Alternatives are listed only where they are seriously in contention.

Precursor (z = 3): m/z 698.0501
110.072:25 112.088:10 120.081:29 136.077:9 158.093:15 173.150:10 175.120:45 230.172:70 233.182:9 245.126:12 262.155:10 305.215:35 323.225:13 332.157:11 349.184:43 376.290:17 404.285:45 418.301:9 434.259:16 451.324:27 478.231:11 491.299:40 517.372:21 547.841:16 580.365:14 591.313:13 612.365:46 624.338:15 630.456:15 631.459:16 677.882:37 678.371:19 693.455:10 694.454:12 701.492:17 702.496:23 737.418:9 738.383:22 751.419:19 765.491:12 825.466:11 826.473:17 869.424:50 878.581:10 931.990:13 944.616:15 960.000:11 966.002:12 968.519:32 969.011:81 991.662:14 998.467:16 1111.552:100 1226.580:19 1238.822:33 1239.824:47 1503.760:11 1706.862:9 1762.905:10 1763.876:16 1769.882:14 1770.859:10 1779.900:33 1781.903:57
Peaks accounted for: y1+ = 175.120, y2+ = 262.155, y3+ = 349.184, y4+ = 478.231, y5+ = 591.313, y6+ = 738.383, y7+ = 869.424, y8+ = 998.467, y9+ = 1111.552, y10+ = 1226.580, b1+ = 434.259, b3++ = 491.299, b4++ = 547.841, b5++ = 612.365, b6++ = 677.882, b7++ = 751.419, y1-NH3+ = 158.093, y2-NH3+ = 245.126, y3-NH3+ = 332.157, immonium R-NH3 = 112.088, immonium F = 120.081, intact tag = 305.215
ID: [TMTpro]-EK[TMTpro]DIEMFLESSR
Confidence: 0.99
PTMs: a TMTpro tag on the N-terminus and a TMTpro tag on K2
Error: +5.6 ppm
Protein match: Striatin-interacting protein 1 (Strip1, Q8C079)

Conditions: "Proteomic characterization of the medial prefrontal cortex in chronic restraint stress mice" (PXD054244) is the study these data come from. The sample material stems from Mus musculus. Chronic restraint stress was used to model depression in mice, and proteins of the medial prefrontal cortex were compared between stressed and control mice by TMT-labelled quantitative proteomics. Differential proteins were analysed for functional enrichment, pointing to synaptic function, autophagy and Wnt2b/beta-catenin signalling. Recorded for this sample: material: medial prefrontal cortex. Proteins were subjected to digestion with trypsin. MS instrument: Orbitrap Fusion Lumos.